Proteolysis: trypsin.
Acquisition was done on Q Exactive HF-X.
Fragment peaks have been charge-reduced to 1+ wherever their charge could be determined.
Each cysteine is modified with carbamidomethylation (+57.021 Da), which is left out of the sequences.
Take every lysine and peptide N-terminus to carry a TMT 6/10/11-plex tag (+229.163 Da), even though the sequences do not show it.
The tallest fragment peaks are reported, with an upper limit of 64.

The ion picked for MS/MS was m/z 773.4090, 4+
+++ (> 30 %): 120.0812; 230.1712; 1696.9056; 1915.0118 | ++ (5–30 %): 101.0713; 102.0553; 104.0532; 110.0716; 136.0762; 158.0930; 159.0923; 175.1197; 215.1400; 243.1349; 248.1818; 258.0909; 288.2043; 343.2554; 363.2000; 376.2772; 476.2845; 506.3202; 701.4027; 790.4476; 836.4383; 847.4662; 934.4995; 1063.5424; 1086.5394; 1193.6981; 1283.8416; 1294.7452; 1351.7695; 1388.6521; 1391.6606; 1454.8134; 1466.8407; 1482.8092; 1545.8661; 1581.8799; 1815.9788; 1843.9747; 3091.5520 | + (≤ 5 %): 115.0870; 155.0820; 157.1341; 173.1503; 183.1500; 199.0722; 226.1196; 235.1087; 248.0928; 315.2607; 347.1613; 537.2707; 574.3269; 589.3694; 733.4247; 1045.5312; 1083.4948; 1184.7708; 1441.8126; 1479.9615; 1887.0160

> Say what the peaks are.
Imm-Q = 101.07; Imm-E = 102.06; Imm-M = 104.05; Imm-F = 120.08; Imm-Y = 136.08; y1-NH3 = 158.09; y1 = 175.12; internal-LE-CO = 215.14; cleaved tag = 230.17; internal-LE = 243.13; a1 = 315.26; b1 = 343.26; y3 = 363.20; y4 = 476.28; b2 = 506.32; y5 = 589.37; y7 = 733.42; y8 = 790.45; b5 = 836.44; y9 = 847.47; y10 = 934.50; y11-H2O = 1045.53; y11 = 1063.54; b6 = 1193.70; b7 = 1294.75; b8 = 1351.77; a9 = 1454.81; b9 = 1482.81; b10 = 1581.88; b11 = 1696.91; a12 = 1815.98; b12 = 1843.97; a13 = 1887.02; b13 = 1915.01

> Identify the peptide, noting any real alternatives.
1) LYSQDKTGMVDFALESGGGSILSTR: near certain

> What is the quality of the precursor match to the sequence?
We calculate m/z 773.4100, so the error is -1.3 ppm.

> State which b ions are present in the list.
b1, b2, b5, b6, b7, b8, b9, b10, b11, b12 and b13.